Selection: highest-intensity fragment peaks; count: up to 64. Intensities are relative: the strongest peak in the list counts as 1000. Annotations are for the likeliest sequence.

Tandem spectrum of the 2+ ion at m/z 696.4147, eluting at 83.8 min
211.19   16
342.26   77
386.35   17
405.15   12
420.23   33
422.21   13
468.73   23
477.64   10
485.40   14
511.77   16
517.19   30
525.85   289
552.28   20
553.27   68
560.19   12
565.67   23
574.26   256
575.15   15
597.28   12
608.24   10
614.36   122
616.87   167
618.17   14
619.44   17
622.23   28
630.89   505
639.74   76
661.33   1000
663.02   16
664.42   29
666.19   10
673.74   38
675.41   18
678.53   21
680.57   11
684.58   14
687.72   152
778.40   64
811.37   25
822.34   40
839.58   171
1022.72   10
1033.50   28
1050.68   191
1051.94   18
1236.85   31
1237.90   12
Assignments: 342.26: y3, 553.27: y5, 778.40: y7, 614.36: b3, 839.58: b5, 420.23: b5++, 468.73: b6++, 1050.68: b7, 525.85: b7++, 574.26: b8++, 630.89: b9++, 664.42: y6-NH3, 822.34: b5-NH3, 1033.50: b7-NH3, 811.37: a5, 687.72: parent-H2O++
Sequence: [+229.1629]-RVEPQPNPLL [99%]
Mods: a TMT 6/10/11-plex tag on the N-terminus | Elemental formula: C60[13C]4H107N16[15N]O17 | Calculated mass: 1390.8135 Da | Share of listed intensity explained: 55% | Cleavages seen: 6 of 9 | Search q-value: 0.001 | Source protein: E3 ubiquitin-protein ligase HERC2 (PAPYR_6903, A0ABQ8UH86) | Residues: 1032-1041 | Organism: Paratrimastix pyriformis

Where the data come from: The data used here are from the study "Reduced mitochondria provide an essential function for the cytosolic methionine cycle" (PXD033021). Sample from Paratrimastix pyriformis. Sample details: material: cells; tmt channels: differential centrifugation subcellular fractions (LOPIT). The protein sample was treated with trypsin for digestion. Tandem mass spectra were obtained on Orbitrap Fusion by means of CID fragmentation. Fragment masses are of low resolution, good to about 0.5 m/z.